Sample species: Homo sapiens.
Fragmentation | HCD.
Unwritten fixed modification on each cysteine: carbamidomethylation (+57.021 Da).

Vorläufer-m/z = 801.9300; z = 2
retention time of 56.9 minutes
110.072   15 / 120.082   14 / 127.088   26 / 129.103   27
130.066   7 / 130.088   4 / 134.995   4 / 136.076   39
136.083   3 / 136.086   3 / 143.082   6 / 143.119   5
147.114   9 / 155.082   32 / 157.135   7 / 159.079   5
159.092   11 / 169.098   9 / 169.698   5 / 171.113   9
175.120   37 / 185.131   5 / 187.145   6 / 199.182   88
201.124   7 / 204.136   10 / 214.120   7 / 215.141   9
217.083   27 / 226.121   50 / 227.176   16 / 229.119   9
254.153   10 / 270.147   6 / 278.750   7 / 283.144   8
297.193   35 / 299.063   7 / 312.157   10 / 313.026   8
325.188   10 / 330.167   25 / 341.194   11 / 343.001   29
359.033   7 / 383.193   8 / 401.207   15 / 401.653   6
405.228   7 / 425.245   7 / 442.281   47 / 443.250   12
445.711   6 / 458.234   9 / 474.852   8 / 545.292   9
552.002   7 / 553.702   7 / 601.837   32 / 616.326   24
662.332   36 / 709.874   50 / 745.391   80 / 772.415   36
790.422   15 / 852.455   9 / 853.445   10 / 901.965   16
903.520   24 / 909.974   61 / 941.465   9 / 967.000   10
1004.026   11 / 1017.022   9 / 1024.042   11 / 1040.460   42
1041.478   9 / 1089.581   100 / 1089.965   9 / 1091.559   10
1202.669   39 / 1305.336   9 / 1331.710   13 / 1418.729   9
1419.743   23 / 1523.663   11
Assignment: IASEIGELKQEMVR
Assignment confidence: 90%
PTMs: none
Calculated monoisotopic mass: 1601.8447 Da
Matched intensity: 37%
Measured neutral mass: 1601.845 Da
Fragment ions: 157.135: a2; 175.120: y1; 185.131: b2; 254.153: b3-18; 312.157: int(SEI-18); 330.167: int(SEI); 383.193: b4-18; 401.207: b4; 405.228: y3; 443.250: y7-18(2+); 545.292: y9(2+); 601.837: y10(2+); 662.332: y5; 709.874: y12(2+); 745.391: y13(2+); 772.415: y6-18; 790.422: y6; 903.520: y7; 1089.581: y9; 1202.669: y10; 1331.710: y11; 1418.729: y12